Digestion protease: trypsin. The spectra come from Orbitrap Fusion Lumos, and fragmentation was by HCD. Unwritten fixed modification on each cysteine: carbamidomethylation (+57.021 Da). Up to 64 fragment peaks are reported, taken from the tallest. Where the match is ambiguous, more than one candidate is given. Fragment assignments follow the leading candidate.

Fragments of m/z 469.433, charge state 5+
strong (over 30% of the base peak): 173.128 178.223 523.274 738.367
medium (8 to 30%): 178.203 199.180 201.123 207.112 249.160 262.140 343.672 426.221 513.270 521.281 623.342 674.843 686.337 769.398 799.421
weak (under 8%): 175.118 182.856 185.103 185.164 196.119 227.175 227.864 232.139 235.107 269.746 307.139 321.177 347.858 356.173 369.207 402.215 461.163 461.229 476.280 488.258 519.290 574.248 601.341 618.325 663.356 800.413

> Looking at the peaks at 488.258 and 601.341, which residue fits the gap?
Here the gap is 113.083, a match for leucine or isoleucine (L/I) with its residue mass of 113.084.

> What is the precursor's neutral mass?
Multiplying (m/z − 1.00728) by 5 gives a neutral mass of 2342.129 Da.

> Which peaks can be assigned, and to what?
523.274  y5
262.140  y5^2
686.337  y6
799.421  y7
426.221  y4
343.672  y6^2
521.281  y8^2
674.843  y11^2
601.341  b5
519.290  internal YK(gg)I
175.118  y1
402.215  y9^3
232.139  y2
347.858  y8^3
488.258  b4
185.103  y3^2

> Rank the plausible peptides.
1) MKVELCSFSGYK(gg)IYPGHGR - almost certain

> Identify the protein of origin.
Large ribosomal subunit protein eL24 (RPL24, P83731), residues 1 to 19.

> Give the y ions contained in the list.
y1, y2, y3, y4, y5, y6, y7, y8, y9 and y11.

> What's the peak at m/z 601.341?
The m/z 601.341 peak is b5, meaning the first 5 residues (MKVEL), charge 1+.

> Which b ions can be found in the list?
b4 and b5.